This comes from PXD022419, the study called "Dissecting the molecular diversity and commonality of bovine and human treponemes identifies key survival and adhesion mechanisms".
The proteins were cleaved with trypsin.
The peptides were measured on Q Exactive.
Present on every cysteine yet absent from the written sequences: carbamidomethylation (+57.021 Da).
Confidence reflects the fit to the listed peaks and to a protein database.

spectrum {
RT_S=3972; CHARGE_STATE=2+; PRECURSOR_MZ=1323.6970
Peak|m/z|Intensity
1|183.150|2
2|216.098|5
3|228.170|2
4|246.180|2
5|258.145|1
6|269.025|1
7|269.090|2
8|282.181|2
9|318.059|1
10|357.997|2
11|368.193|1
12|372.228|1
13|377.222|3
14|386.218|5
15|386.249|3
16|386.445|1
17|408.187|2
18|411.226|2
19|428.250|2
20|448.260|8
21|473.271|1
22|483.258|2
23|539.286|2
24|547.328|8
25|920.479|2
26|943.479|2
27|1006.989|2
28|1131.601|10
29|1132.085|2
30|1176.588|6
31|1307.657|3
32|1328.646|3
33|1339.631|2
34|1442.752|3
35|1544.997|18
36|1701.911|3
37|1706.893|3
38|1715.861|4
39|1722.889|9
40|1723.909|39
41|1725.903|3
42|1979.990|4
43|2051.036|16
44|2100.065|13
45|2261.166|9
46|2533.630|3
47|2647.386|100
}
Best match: GLSQPIAEQPALLTTVGQSADVAMVK and a sodium ion in place of a proton (+21.982 Da), position not fixed by the fragments (prob. 40%)
Neutral mass: 2645.379 Da
Assignments:
* 2051.04 = y20
* 2100.07 = b21
* 2261.17 = y22
* 1722.89 = y17
* 547.33 = y5
* 448.26 = y4
* 1979.99 = y19
* 1328.65 = y13
* 377.22 = y3
* 483.26 = b5
* 228.17 = y2-H2O
* 246.18 = y2
* 282.18 = internal-PIA
* 411.23 = internal-PIAE
* 258.15 = b3
* 368.19 = b4-H2O